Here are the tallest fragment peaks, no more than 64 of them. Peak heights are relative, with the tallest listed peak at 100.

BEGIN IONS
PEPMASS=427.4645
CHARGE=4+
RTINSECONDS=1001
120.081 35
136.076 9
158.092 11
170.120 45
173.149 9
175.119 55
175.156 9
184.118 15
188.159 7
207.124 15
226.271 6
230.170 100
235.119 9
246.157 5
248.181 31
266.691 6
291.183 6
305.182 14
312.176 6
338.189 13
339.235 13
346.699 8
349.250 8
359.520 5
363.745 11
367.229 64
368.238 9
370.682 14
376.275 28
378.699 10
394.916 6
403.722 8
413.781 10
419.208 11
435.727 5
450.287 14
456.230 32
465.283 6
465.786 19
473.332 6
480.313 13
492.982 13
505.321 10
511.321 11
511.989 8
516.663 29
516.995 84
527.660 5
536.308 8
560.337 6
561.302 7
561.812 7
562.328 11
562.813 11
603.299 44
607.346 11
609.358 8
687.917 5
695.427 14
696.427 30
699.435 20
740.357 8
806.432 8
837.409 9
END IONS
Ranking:
1) [+229.1629]-HLEM[+15.9949]NPHFGSHR [0.99]
Molecular formula: C71[13C]4H112N23[15N]O20S
Error: -1.2 ppm
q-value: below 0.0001
Source protein: ATP-dependent RNA helicase A (DHX9, Q08211)
Position in protein: 669-680
Measured neutral mass: 1705.829 Da
Residues whose order the peaks leave open: G9-S10
Fragment matches: [(175.119, "y1"), (312.176, "y2"), (456.230, "y4"), (603.299, "y5"), (740.357, "y6"), (370.682, "y6^2"), (837.409, "y7"), (419.208, "y7^2"), (367.229, "b1"), (184.118, "b1^2"), (480.313, "b2"), (609.358, "b3"), (305.182, "b3^2"), (378.699, "b4^2"), (158.092, "y1-17"), (806.432, "b5-64"), (339.235, "a1"), (120.081, "immonium F"), (230.170, "intact tag")]

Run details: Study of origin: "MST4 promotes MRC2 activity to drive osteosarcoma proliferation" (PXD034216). Origin (species): Homo sapiens. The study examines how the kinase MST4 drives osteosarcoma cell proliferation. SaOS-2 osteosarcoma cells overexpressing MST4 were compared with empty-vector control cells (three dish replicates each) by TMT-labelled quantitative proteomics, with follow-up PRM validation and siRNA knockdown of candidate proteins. Experimental condition: strain: SaOS-2; material: osteosarcoma cells; tmt mix: MST4 overexpression and empty vector control, three replicates each. The proteins were cleaved with trypsin. Setup: Orbitrap Fusion, HCD.